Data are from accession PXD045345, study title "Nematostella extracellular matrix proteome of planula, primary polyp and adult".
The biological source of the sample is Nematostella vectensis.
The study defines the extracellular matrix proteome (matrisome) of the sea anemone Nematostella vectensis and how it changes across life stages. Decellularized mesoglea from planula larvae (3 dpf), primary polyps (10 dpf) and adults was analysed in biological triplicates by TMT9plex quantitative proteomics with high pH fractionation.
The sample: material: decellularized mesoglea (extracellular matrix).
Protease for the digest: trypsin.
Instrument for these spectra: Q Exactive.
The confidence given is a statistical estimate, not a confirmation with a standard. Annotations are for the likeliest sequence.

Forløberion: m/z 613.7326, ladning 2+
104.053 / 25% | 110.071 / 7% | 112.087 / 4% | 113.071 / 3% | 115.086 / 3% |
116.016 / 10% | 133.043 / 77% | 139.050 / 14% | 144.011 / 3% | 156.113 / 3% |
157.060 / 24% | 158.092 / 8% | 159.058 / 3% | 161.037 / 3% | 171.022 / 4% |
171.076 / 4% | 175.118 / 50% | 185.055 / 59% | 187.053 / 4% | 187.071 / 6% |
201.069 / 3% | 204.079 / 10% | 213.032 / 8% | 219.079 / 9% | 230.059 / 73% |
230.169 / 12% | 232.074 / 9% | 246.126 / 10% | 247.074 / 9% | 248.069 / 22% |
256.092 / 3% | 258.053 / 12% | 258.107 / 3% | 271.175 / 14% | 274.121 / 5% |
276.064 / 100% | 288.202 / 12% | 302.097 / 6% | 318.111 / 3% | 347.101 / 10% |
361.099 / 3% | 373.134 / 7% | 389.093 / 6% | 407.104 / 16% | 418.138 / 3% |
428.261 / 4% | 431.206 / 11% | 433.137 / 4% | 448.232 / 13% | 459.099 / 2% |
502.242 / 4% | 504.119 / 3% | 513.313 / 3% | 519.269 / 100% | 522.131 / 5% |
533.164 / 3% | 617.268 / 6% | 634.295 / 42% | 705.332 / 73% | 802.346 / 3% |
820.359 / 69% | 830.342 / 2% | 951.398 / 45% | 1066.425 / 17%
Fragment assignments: 175.118 -> y1, 288.202 -> y2, 448.232 -> y3, 519.269 -> y4, 634.295 -> y5, 705.332 -> y6, 820.359 -> y7, 951.398 -> y8, 1066.425 -> y9, 276.064 -> b2, 407.104 -> b3, 522.131 -> b4, 158.092 -> y1-NH3, 271.175 -> y2-NH3, 431.206 -> y3-NH3, 502.242 -> y4-NH3, 617.268 -> y5-NH3, 802.346 -> y7-H2O, 258.053 -> b2-H2O, 389.093 -> b3-H2O, 504.119 -> b4-H2O, 133.043 -> a1, 248.069 -> a2, 187.071 -> internal DA, 204.079 -> internal AC[+57.0215]-CO, 219.079 -> internal DM-CO, 232.074 -> internal AC[+57.0215], 246.126 -> internal C[+57.0215]I-CO, 247.074 -> internal DM, 258.107 -> internal ADA, 274.121 -> internal C[+57.0215]I, 302.097 -> internal DAD, 318.111 -> internal MDA, 347.101 -> internal DAC[+57.0215], 373.134 -> internal DADA, 418.138 -> internal ADAC[+57.0215], 433.137 -> internal DMDA, 104.053 -> imm(M), 112.087 -> imm(R-NH3)
Proposed peptides:
#1 C[+57.0215]DMDADAC[+57.0215]IR, firm, 99%
PTMs: carbamidomethylation on C1 and carbamidomethylation on C8
Chemical formula: C45H75N15O19S3
Precursor mass error: -1.6 ppm